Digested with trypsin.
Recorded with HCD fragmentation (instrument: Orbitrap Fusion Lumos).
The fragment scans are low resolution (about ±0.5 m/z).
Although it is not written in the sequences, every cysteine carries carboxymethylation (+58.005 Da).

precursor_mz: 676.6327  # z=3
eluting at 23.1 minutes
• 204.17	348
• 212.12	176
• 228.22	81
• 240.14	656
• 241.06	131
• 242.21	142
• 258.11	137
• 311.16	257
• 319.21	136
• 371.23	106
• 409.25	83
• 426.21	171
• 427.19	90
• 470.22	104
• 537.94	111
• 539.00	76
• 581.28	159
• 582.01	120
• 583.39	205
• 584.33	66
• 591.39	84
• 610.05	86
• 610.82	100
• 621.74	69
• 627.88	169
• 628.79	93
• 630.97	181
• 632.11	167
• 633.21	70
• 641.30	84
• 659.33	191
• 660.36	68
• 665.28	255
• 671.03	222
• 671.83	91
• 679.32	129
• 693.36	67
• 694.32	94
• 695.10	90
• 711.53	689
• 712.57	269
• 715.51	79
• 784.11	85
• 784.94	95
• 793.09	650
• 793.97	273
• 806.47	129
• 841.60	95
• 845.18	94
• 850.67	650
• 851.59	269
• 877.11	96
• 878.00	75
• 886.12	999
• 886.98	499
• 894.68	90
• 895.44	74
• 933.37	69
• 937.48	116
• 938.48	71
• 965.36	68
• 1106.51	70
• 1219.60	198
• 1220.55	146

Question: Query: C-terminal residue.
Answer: Lysine, symbol K.

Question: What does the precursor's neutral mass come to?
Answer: 2026.876 Da, calculated as (m/z − 1.00728) × 3.

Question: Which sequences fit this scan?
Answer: EQADYCVSHMKPYVDGK
Estimated confidence: 99%

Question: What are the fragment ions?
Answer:
y2: 204.17
y3: 319.21
y5: 581.28
y7: 806.47
y8: 937.48
y11^2: 630.97
y12^2: 711.53
y13^2: 793.09
y14^2: 850.67
y15^2: 886.12
b2: 258.11
y11-H2O^2: 621.74
b2-H2O: 240.14
b3-H2O: 311.16
b4-H2O: 426.21
b12-H2O^2: 715.51
prec-H2O^3: 671.03
y8 M+1: 938.48

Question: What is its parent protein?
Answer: Spectrin alpha chain, non-erythrocytic 1 (Sptan1, P16546), residues 2436 to 2452.

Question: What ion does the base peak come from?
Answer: Identity of m/z 886.12: y15^2 - the last 15 residues (ADYCVSHMKPYVDGK), charge 2+.